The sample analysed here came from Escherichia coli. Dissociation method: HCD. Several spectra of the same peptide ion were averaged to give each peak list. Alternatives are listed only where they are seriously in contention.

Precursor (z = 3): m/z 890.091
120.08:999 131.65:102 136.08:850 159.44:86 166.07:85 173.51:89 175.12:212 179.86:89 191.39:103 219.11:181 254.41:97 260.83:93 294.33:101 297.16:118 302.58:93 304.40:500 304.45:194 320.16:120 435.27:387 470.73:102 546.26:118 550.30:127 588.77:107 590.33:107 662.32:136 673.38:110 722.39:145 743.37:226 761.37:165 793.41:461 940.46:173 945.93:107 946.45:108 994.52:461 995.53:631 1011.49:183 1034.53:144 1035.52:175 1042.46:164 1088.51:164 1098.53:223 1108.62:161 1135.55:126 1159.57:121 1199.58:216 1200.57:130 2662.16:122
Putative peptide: FATAGVDVPDSVFYTSAM[Oxidation]ATADFLR
P(correct): 99%
Chemical formula: C120H178N28O39S | Theoretical neutral mass: 2667.2527 Da | Backbone bonds with an ion: 14 of 24 | Protein match: Ribonucleotide monophosphatase NagD (nagD, P0AF24) | Residues: 56-80 | Species: Escherichia coli | Order taken from the database: F1-A2, A4-D7, P9-V12, F13-Y14, T20-A21, F23-L24
Annotated peaks: 120.08 Imm-F; 136.08 Imm-Y; 793.41 y7; 435.27 y3; 743.37 b8-H2O; 1098.53 y10; 1199.58 y11; 175.12 y1; 1011.49 y9; 219.11 b2; 1035.52 y10-CH4SO iso1; 940.46 y8; 761.37 b8; 722.39 y6; 1034.53 y10-CH4SO; 662.32 b7; 1200.57 y11 iso1; 550.30 y4; 1159.57 b12; 320.16 b3; 546.26 internal PDSVF; 946.45 y17-NH3 2+ iso1; 945.93 y17-NH3 2+; 470.73 y8 2+